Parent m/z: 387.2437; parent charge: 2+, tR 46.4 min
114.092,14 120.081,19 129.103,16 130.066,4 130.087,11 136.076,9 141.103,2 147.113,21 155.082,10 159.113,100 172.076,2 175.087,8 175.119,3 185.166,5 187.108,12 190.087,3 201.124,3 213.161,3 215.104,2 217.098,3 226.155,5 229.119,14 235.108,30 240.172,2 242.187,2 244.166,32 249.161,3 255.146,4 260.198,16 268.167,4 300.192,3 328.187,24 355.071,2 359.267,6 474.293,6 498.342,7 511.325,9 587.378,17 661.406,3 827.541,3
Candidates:
1) SVLDVIK (tentative, 50%)
2) SVIDVIK (tentative, 50%)
I/L variants: identical fragment masses.
Annotated peaks, assuming the first:
114.092,14 [?] 120.081,19 [?] 129.103,16 [y1-H2O] 130.066,4 [?] 130.087,11 [y1-NH3] 136.076,9 [?] 141.103,2 [?] 147.113,21 [y1] 155.082,10 [?] 159.113,100 [a2] 172.076,2 [?] 175.087,8 [?] 175.119,3 [?] 185.166,5 [internal-VL-CO] 187.108,12 [b2] 190.087,3 [?] 201.124,3 [internal-LD-CO] 213.161,3 [internal-VL] 215.104,2 [internal-DV] 217.098,3 [?] 226.155,5 [?] 229.119,14 [internal-LD] 235.108,30 [?] 240.172,2 [?] 242.187,2 [y2-H2O] 244.166,32 [?] 249.161,3 [?] 255.146,4 [?] 260.198,16 [y2] 268.167,4 [?] 300.192,3 [b3] 328.187,24 [internal-VLD] 355.071,2 [?] 359.267,6 [y3] 474.293,6 [y4] 498.342,7 [?] 511.325,9 [?] 587.378,17 [y5] 661.406,3 [?] 827.541,3 [?]

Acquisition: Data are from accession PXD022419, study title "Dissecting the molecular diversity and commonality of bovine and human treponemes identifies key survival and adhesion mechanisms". Experimental condition: material: cell pellet. Digested with trypsin. Instrument of acquisition: Q Exactive.